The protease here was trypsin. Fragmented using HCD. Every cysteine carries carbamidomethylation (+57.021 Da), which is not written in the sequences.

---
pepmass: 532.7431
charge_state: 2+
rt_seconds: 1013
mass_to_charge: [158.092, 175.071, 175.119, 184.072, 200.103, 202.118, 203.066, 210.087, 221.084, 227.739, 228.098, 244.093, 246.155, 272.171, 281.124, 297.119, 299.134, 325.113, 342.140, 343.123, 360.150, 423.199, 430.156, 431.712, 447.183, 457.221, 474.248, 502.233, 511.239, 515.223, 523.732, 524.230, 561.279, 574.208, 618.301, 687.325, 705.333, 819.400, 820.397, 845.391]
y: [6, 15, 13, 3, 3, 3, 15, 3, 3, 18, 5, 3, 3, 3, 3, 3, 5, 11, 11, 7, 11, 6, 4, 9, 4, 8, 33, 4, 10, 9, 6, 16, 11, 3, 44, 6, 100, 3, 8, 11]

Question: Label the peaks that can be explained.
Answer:
175.119	y1 +R
246.155	y2 +A
474.248	y4 +PM
561.279	y5 +S
618.301	y6 +G
705.333	y7 +S
431.712	y8++ +R(cit)
203.066	b2 +DS
360.150	b3 +R(cit)
447.183	b4 +S
158.092	y1-NH3
457.221	y4-NH3
687.325	y7-H2O
845.391	y8-NH3
423.199	y8-NH3++
342.140	b3-H2O
343.123	b3-NH3
430.156	b4-NH3
244.093	b5-NH3++
574.208	b6-NH3
175.071	a2
523.732	precursor-H2O++
524.230	precursor-NH3++

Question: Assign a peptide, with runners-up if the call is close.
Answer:
* DSR(cit)SGSPMAR [0.90]

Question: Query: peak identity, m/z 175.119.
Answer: At m/z 175.119 the ion is y1, which denotes the last residue (R), charge 1+.

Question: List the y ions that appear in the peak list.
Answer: y1, y2, y4, y5, y6, y7 and y8.

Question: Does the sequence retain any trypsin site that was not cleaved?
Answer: No, none.